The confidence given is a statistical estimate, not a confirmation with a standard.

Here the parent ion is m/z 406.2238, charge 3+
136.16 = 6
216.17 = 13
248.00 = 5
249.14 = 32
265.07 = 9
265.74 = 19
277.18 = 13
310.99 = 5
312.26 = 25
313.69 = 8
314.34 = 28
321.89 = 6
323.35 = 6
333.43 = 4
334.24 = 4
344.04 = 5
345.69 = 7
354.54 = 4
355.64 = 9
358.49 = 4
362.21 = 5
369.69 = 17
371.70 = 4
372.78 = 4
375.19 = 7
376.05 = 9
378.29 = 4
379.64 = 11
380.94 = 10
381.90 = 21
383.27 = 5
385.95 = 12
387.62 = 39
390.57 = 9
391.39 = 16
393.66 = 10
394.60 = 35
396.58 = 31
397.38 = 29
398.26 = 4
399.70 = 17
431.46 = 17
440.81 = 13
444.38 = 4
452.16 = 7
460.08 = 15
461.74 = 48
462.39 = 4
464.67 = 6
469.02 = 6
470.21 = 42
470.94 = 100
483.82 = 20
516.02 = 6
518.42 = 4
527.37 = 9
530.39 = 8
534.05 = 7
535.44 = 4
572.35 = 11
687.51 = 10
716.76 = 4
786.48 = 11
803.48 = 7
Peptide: YIHSADVIHR[+6.0201]
Certainty: 0.50
Lower-ranked matches: YIHSADVLHR[+6.0201] - 0.50
These differ only by I and L, which have the same mass.
Neutral mass: 1215.650 Da
Peak annotations (best match): y5(3+) or y3(2+) (216.17); a2 (249.14); y4(2+) (265.74); b2 (277.18); y8(3+) or y5-18(2+) (314.34); y5(2+) (323.35); y3 (431.46); y8(2+) (470.94); y9(2+) (527.37); y4 (530.39); b5 (572.35); b6 (687.51); b7 (786.48); y7 (803.48)

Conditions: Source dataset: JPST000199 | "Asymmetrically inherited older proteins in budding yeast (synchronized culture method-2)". Organism(s): Saccharomyces cerevisiae. The sample: run type: fraction series; material: daughter cells; time: one synchronized cell cycle from virgin G1 cells; fraction: 16. Protease: trypsin. Instrument = LTQ Orbitrap. Fragment masses are of low resolution, good to about 0.5 m/z.